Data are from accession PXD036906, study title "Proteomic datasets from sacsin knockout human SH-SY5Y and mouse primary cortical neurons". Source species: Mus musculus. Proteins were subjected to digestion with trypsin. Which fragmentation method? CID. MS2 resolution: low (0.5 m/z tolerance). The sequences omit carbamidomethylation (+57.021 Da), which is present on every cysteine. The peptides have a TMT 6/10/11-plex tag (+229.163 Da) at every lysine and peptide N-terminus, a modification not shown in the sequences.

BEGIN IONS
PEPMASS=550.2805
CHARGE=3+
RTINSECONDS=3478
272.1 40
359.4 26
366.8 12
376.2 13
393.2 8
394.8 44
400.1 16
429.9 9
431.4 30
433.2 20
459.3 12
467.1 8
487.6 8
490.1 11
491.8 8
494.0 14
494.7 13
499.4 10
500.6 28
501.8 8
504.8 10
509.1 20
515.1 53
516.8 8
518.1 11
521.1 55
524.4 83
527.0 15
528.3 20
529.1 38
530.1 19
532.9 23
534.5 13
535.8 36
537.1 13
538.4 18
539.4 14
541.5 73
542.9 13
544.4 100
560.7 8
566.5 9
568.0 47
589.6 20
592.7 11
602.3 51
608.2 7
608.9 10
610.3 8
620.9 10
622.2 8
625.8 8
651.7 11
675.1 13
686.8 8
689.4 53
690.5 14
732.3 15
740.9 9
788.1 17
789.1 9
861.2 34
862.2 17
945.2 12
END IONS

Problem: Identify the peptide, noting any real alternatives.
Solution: AVQFGEWSDQPR
Assignment confidence: 99%

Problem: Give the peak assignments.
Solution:
- p-H2O(3+), 544.4
- b7(2+), 524.4
- y4, 515.1
- b10(2+), 689.4
- y5, 602.3
- b8(2+), 568.0
- y6(2+), 394.8
- y2, 272.1
- b6, 861.2
- b6(2+), 431.4
- b3, 528.3
- b6 M+1, 862.2
- y6, 788.1
- y3 or b2, 400.1
- b5, 732.3
- y11(2+) or b4, 675.1
- y7(2+), 459.3
- y6 M+1, 789.1
- y8(2+), 487.6

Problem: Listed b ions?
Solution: b3, b5, b6, b7, b8 and b10.